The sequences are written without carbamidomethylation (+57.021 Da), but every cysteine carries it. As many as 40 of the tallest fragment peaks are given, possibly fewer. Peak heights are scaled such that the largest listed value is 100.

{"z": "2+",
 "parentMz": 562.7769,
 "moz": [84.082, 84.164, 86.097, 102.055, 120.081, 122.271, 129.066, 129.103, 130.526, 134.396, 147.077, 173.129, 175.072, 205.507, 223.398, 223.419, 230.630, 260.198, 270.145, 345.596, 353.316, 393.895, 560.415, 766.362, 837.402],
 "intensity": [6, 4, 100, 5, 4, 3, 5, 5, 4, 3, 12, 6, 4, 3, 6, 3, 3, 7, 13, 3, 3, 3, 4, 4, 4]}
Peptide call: SSLADEFDIK 0.90
PTMs: none
Calculated monoisotopic mass: 1123.5397 Da
Explained intensity: 75%
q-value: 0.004
Precursor neutral mass: 1123.539 Da
Order taken from the database: D5-D8, I9-K10
Matched peaks:
- imm K-NH3, 84.082
- imm L/I, 86.097
- imm E, 102.055
- imm F, 120.081
- y1-H2O, 129.103
- a2, 147.077
- b2, 175.072
- y2, 260.198
- b3-H2O, 270.145
- y6, 766.362
- y7, 837.402

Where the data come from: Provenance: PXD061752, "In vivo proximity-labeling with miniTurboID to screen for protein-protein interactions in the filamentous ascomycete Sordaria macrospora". Species sampled: Sordaria macrospora. Experimental condition: material: mycelium, biotin affinity-enriched proteins; medium: Biomalt maize medium. Enzymatic digestion was performed using trypsin. The instrument was Q Exactive HF. Processing: isotope clusters collapsed and converted to charge 1; other peaks left as measured.